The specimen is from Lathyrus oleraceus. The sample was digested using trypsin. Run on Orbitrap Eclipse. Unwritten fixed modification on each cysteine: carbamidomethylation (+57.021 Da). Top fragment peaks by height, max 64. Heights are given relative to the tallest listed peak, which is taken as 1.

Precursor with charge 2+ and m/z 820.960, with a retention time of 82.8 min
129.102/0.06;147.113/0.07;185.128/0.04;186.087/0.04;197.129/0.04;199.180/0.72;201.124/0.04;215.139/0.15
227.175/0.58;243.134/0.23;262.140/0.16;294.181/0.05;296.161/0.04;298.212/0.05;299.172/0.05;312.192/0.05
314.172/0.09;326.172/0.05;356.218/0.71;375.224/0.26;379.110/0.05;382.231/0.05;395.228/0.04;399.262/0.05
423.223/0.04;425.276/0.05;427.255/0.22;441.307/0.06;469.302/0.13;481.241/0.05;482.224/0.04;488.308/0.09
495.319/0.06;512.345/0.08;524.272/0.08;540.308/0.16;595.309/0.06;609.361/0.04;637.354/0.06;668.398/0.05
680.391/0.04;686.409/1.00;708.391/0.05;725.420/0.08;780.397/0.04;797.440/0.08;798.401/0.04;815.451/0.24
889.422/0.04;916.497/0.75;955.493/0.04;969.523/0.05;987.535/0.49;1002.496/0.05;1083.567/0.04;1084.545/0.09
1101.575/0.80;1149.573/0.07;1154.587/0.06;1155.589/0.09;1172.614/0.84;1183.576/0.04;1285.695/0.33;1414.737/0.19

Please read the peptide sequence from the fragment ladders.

With m/z 820.960 and charge 2+, the precursor has a neutral mass of 1639.905 Da.

y ladder from the C-terminus, baseline water + proton = 19.018:
y1 147.113: +128.095 = K
y2 262.140: +115.027 = D
y3 375.224: +113.084 = L/I
y4 488.308: +113.084 = L/I
y6 686.409: +198.101 = perhaps P + T (order unknown)
y7 815.451: +129.042 = E
y8 916.497: +101.046 = T
y9 987.535: +71.038 = A
y10 1101.575: +114.040 = N
y11 1172.614: +71.039 = A
y12 1285.695: +113.081 = L/I
y13 1414.737: +129.042 = E
Delta mass, final y ion to intact peptide (MH+): 226.18 = perhaps L/I + L/I

The b ions, taken from the N-terminus, build up from a proton (1.007):
b2 227.175: +226.168 = perhaps L/I + L/I
b3 356.218: +129.043 = E
b4 469.302: +113.084 = L/I
b(n) 725.420: +256.118 = perhaps Q + Q

Reading, N- to C-terminus: (226.168 Da)ELANATE(198.101 Da)LLDK (unresolved stretches are given as masses). L stands for leucine or isoleucine, which have the same mass.

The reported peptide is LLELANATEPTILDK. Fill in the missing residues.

226.168 = LL (calculated 226.168)
198.101 = PT (calculated 198.100)
Whole peptide: calculated 1639.903 Da, measured 1639.905.

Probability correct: 0.99
Assigned peaks: [(129.102, "y1-H2O"), (147.113, "y1"), (185.128, "internal LA"), (186.087, "internal AN"), (197.129, "internal TI-H2O"), (199.180, "a2"), (215.139, "internal TI"), (227.175, "b2"), (243.134, "internal LE"), (262.140, "y2"), (294.181, "internal PTI-H2O"), (296.161, "internal ELA-H2O"), (299.172, "internal LAN"), (312.192, "internal PTI"), (314.172, "internal ELA"), (356.218, "b3"), (375.224, "y3"), (425.276, "internal PTIL"), (427.255, "internal LELA"), (441.307, "a4"), (469.302, "b4"), (488.308, "y4"), (637.354, "b6-NH3"), (668.398, "y6-H2O"), (686.409, "y6"), (708.391, "b7-NH3"), (725.420, "b7"), (797.440, "y7-H2O"), (815.451, "y7"), (916.497, "y8"), (969.523, "y9-H2O"), (987.535, "y9"), (1083.567, "y10-H2O"), (1084.545, "y10-NH3"), (1101.575, "y10"), (1155.589, "y11-NH3"), (1172.614, "y11"), (1285.695, "y12"), (1414.737, "y13")]